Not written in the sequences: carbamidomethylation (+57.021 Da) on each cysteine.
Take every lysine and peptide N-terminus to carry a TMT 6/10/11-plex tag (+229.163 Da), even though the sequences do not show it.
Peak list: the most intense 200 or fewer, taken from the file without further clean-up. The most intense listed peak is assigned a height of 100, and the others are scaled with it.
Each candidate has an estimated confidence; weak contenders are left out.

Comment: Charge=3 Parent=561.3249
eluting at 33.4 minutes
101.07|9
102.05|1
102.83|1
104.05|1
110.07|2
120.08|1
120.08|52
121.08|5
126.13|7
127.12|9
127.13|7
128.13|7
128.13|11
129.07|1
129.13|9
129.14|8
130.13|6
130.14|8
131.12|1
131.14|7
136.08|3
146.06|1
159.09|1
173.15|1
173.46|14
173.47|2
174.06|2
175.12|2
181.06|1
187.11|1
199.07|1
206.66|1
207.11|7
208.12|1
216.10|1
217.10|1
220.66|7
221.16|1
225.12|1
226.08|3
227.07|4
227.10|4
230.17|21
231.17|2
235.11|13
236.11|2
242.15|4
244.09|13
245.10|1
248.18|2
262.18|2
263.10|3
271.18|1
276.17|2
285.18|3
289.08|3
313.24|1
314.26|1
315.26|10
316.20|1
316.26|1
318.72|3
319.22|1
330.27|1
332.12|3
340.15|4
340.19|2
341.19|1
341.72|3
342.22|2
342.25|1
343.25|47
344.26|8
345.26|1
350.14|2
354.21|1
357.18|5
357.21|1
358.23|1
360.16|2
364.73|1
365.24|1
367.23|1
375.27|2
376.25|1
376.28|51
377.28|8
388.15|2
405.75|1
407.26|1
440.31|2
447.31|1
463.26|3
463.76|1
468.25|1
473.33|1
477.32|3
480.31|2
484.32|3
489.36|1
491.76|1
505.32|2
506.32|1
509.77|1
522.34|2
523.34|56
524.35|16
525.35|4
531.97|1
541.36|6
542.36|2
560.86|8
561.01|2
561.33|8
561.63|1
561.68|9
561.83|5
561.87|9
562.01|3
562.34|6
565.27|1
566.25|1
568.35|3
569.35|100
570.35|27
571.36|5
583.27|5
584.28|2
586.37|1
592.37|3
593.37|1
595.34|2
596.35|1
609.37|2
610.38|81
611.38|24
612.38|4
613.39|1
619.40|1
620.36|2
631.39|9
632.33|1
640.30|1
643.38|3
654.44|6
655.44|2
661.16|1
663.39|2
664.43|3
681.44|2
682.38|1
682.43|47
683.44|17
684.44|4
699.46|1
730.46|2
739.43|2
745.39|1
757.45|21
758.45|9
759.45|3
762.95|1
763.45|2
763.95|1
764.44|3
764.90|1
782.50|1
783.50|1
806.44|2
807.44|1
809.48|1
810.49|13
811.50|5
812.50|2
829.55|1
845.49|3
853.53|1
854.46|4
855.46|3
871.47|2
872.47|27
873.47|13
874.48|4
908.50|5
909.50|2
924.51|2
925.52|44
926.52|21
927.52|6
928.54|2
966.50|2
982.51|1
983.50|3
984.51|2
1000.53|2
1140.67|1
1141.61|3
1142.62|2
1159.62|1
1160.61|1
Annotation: 376.28 y1 | 523.34 y2 | 262.18 y2^2+ | 610.38 y3 | 757.45 y4 | 872.47 y5 | 1000.53 y6 | 343.25 b1 | 440.31 b2 | 569.35 b3 | 682.43 b4 | 810.49 b5 | 925.52 b6 | 1159.62 b8 | 592.37 y3-H2O | 739.43 y4-H2O | 854.46 y5-H2O | 982.51 y6-H2O | 983.50 y6-NH3 | 491.76 y6-H2O^2+ | 664.43 b4-H2O | 908.50 b6-NH3 | 1141.61 b8-H2O | 315.26 a1 | 541.36 a3 | 654.44 a4 | 782.50 a5 | 561.33 prec^3+ | 207.11 internal FS-CO | 216.10 internal QD-CO | 217.10 internal FS-H2O | 227.10 internal PE | 235.11 internal FS | 242.15 internal LQ | 244.09 internal QD | 263.10 internal DF | 332.12 internal DFS-H2O | 340.19 internal PEL | 350.14 internal DFS | 357.18 internal LQD | 468.25 internal PELQ | 583.27 internal PELQD | 101.07 imm(Q) | 102.05 imm(E) | 120.08 imm(F) | 230.17 intact tag | 126.13 tag reporter | 127.12 tag reporter | 127.13 tag reporter | 128.13 tag reporter | 128.13 tag reporter | 129.13 tag reporter | 129.14 tag reporter | 130.13 tag reporter | 130.14 tag reporter | 131.14 tag reporter | 121.08 imm(F) isotope | 208.12 internal FS-CO isotope | 231.17 intact tag isotope | 236.11 internal FS isotope | 245.10 internal QD isotope | 316.26 a1 isotope | 341.19 internal PEL isotope | 344.26 b1 isotope | 345.26 b1 2nd isotope | 377.28 y1 isotope | 524.35 y2 isotope | 525.35 y2 2nd isotope | 542.36 a3 isotope | 570.35 b3 isotope | 571.36 b3 2nd isotope | 584.28 internal PELQD isotope | 593.37 y3-H2O isotope | 611.38 y3 isotope | 612.38 y3 2nd isotope | 613.39 y3 3rd isotope | 655.44 a4 isotope | 683.44 b4 isotope | 684.44 b4 2nd isotope | 758.45 y4 isotope | 759.45 y4 2nd isotope | 783.50 a5 isotope | 811.50 b5 isotope | 812.50 b5 2nd isotope | 855.46 y5-H2O isotope | 873.47 y5 isotope | 874.48 y5 2nd isotope | 909.50 b6-NH3 isotope | 926.52 b6 isotope | 927.52 b6 2nd isotope | 984.51 y6-NH3 isotope | 1142.62 b8-H2O isotope
First choice: IPELQDFSFK
Conf.: 99%
Lower-ranked matches: none
Calculated monoisotopic mass: 1680.9493 Da
Share of listed intensity explained: 81%
Bond coverage: 9 of 9
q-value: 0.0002
From protein: Testis-expressed protein 26 (TEX26, Q8N6G2)

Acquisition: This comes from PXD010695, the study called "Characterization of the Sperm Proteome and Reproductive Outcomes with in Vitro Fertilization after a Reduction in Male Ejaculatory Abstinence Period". The sample under study is from Homo sapiens. Conditions of this sample: material: sperm from semen; clinical group: normal. Peptides were generated by digestion with trypsin. Precursors were fragmented using HCD; instrument: Orbitrap Fusion.